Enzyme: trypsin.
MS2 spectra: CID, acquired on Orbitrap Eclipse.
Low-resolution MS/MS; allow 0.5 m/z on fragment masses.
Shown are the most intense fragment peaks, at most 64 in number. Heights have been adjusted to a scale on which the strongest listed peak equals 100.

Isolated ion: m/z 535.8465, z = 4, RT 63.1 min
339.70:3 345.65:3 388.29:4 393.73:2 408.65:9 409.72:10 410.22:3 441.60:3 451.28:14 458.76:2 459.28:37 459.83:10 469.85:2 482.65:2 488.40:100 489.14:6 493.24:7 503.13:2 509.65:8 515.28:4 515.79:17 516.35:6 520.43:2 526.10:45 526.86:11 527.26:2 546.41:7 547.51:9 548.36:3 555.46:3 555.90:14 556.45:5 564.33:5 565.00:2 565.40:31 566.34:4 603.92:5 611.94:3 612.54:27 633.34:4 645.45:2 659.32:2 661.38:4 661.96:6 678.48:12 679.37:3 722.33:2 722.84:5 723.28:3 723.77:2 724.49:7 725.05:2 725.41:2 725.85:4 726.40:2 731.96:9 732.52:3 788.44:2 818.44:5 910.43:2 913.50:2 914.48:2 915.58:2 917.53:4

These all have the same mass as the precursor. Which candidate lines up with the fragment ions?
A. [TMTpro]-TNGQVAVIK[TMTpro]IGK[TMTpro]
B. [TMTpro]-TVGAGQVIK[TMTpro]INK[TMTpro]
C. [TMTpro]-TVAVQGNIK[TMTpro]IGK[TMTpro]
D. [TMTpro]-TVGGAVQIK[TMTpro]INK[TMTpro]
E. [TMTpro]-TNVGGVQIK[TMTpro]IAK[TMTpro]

Answer: B ([TMTpro]-TVGAGQVIK[TMTpro]INK[TMTpro]). Looking at matched b and y ions, we get 4 for A, 18 for B, 5 for C, 14 for D and 5 for E.

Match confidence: 99%
Labelled peaks: 459.28 -> b7++, 565.40 -> y2, 612.54 -> y5++, 515.79 -> b8++, 451.28 -> y1, 555.90 -> y4++, 678.48 -> y3, 409.72 -> b6++, 731.96 -> b9++, 633.34 -> b4, 566.34 -> y2 iso1, 917.53 -> b7, 679.37 -> y3 iso1